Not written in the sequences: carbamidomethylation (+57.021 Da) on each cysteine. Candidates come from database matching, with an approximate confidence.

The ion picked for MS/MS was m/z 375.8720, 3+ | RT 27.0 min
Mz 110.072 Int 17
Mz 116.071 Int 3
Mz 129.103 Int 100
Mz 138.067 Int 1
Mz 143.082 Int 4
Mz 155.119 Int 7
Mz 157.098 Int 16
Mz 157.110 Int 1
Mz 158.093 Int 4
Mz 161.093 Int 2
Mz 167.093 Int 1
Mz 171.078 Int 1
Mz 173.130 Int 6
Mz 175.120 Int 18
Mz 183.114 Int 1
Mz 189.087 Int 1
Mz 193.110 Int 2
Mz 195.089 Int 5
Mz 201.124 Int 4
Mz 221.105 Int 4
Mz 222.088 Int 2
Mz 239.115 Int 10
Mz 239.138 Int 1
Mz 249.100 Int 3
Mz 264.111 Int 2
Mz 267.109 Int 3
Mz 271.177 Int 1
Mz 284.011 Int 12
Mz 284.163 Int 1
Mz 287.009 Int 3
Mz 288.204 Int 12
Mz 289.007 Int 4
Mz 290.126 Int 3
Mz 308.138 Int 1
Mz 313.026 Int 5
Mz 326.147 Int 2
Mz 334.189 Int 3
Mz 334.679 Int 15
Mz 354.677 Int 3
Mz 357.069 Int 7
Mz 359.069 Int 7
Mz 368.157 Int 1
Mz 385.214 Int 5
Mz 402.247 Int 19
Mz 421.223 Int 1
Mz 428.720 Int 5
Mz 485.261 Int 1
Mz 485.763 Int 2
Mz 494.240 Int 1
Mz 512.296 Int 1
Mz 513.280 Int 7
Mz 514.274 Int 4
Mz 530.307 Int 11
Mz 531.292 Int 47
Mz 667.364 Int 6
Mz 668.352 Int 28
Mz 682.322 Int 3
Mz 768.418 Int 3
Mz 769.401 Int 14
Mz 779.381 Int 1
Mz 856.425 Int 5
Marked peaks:
mz,ion
175.120,y1
288.204,y2
402.247,y3
531.292,y4
668.352,y5
334.679,y5++
769.401,y6
856.425,y7
428.720,y7++
485.261,y8++
157.098,b2
157.110,y1-H2O
158.093,y1-NH3
271.177,y2-NH3
513.280,y4-H2O
129.103,a2
161.093,internal ST-CO
171.078,internal ST-H2O
173.130,internal LS-CO
183.114,internal LS-H2O
189.087,internal ST
201.124,internal LS
221.105,internal TH-H2O
239.115,internal TH
267.109,internal HQ[+0.9840]
308.138,internal STH-H2O
326.147,internal STH
368.157,internal THQ[+0.9840]
494.240,internal HQ[+0.9840]NI
110.072,imm(H)
ID: GVLSTHQ[+0.9840]NIR
Est. probability: 0.95
Modified residues: deamidation on Q7
Molecular formula: C47H80N16O16
Calculated monoisotopic mass: 1124.5938 Da
Share of listed intensity explained: 75%
Bond coverage: 8 of 9
Protein match: Malonate--CoA ligase ACSF3, mitochondrial (ACSF3, Q4G176)

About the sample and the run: Sample species: Homo sapiens. The sample was digested using trypsin. Fragmentation was done with HCD.